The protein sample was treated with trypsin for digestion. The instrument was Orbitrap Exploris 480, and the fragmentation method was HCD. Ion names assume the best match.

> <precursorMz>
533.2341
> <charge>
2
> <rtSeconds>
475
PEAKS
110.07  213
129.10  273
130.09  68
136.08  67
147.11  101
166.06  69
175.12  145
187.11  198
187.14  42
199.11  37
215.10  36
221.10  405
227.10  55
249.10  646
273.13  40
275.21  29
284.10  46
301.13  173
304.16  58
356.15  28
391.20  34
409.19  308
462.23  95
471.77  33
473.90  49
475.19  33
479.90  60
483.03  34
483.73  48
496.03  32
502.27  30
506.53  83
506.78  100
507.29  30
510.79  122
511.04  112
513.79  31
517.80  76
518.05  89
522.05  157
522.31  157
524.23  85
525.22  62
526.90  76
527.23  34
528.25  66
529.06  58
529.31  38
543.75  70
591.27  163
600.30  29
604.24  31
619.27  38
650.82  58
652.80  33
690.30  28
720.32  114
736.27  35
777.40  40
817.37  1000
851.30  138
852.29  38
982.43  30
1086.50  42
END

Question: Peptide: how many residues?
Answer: Residue count: 9.

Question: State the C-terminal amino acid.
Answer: Arginine, R.

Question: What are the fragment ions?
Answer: 110.07 is imm(H) | 175.12 is y1 | 199.11 is int PE-CO | 221.10 is a2 | 227.10 is int PE | 249.10 is b2 | 304.16 is y2 | 356.15 is int PEE | 391.20 is y3 | 409.19 is y7++ | 462.23 is y4 | 475.19 is b4 | 524.23 is p-H2O++ | 591.27 is y5 | 604.24 is b5 | 720.32 is y6 | 817.37 is y7

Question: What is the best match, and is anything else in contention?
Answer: [Gln->pyro-Glu]-QHPEEASER (prob. 0.99)

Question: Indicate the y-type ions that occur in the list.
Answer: y1, y2, y3, y4, y5, y6 and y7.